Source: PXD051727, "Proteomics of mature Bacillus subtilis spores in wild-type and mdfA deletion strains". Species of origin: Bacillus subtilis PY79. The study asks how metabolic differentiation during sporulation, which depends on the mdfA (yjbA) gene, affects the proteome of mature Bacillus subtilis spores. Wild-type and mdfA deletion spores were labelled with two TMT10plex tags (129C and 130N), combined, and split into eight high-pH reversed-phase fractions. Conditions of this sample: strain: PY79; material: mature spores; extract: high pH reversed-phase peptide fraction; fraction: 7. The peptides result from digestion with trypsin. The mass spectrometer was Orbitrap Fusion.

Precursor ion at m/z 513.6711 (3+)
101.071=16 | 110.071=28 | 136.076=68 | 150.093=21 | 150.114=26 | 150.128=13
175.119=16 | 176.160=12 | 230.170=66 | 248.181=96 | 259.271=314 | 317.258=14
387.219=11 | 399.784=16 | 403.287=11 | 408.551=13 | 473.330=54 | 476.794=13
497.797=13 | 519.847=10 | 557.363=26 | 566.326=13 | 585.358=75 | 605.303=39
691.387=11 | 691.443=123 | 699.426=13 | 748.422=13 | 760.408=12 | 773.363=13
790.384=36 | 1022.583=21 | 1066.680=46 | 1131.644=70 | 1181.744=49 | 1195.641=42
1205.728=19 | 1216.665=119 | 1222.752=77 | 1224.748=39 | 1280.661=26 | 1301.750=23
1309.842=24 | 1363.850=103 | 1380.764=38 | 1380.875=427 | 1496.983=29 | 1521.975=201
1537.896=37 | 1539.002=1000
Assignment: (+229.16)-K(+229.16)PRPEPK(+229.16) (0.90)
Calculated monoisotopic mass: 1537.9913 Da; Precursor error: +0.1 ppm; Matched intensity: 33%; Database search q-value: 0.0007; From protein: PTS system glucose-specific EIICBA component (ptsG, P20166); Protein positions: 518-524; Taxon: Bacillus subtilis
Ions assigned: 1539.002 [p]; 230.170 [intact tag]; 473.330 [y2]; 1066.680 [b5]; 476.794 [y6(2+)]; 699.426 [y4]
Likely co-fragmented peptide: (+229.16)-VGQAYGQGTNSAR, charge 3, m/z 513.27; its peaks: 175.119 [y1]; 585.358 [b4]; 605.303 [y6]; 748.422 [b5]; 790.384 [y8]